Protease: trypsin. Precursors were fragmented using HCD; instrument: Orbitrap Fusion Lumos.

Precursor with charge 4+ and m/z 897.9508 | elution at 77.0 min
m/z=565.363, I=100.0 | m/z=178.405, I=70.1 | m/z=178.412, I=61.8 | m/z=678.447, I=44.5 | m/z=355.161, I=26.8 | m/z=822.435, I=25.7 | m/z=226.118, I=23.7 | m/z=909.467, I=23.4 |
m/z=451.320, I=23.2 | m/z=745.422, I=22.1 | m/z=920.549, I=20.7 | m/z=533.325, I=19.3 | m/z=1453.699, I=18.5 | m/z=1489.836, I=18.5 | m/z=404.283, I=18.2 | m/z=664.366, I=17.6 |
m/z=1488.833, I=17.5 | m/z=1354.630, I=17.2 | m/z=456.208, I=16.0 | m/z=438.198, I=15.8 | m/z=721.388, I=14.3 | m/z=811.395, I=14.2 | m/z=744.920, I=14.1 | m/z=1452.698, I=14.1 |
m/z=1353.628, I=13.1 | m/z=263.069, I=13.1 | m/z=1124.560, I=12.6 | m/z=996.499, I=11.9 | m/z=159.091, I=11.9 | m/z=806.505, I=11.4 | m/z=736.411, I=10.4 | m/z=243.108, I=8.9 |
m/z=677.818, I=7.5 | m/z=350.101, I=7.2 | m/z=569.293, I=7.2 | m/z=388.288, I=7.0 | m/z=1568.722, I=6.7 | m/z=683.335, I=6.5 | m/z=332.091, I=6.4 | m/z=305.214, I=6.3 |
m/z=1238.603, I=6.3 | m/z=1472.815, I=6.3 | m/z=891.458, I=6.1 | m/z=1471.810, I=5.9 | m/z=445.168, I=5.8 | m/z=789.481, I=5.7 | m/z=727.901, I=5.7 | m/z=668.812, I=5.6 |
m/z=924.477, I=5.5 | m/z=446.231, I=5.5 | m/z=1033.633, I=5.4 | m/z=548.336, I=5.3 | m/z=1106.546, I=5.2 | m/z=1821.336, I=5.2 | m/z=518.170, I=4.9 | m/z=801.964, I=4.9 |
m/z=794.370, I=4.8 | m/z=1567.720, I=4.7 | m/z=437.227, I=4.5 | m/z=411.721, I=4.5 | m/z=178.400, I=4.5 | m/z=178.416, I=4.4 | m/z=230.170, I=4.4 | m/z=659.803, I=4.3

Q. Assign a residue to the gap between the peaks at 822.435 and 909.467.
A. The spacing of 87.032 matches serine (S), whose residue mass is 87.032.

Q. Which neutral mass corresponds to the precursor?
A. 3587.774 Da, the result of (m/z minus 1.00728) times 4.

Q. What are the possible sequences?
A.
#1 (tmtpro)-VEMGTSSQNDVDM(ox)SWIPQETLNQINK(tmtpro) (confidence 99%)

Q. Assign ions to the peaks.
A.
ion	m/z
immonium W	159.091
internal-PQ	226.118
internal-QN	243.108
internal-DM(ox)	263.069
intact tag	305.214
internal-DM(ox)S-H2O	332.091
internal-DM(ox)S	350.101
internal-PQE	355.161
b1	404.283
internal-SQND	445.168
y1	451.320
internal-PQET	456.208
b2	533.325
y2-NH3	548.336
y2	565.363
internal-PQETL	569.293
b3	664.366
y3	678.447
internal-PQETLN	683.335
b4	721.388
y10-NH3²⁺	736.411
y10²⁺	744.920
y10²⁺+i	745.422
y4-NH3	789.481
y4	806.505
b5	822.435
b6-H2O	891.458
b6	909.467
y5	920.549
b7	996.499
y6	1033.633
b8-H2O	1106.546
b8	1124.560
b9	1238.603
b10	1353.628
b10+i	1354.630
b11	1452.698
b11+i	1453.699
y10-NH3	1471.810
y10-NH3+i	1472.815
y10	1488.833
y10+i	1489.836
b12	1567.720
b12+i	1568.722

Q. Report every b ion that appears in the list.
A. b1, b2, b3, b4, b5, b6, b7, b8, b9, b10, b11 and b12.

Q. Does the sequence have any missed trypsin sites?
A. Zero.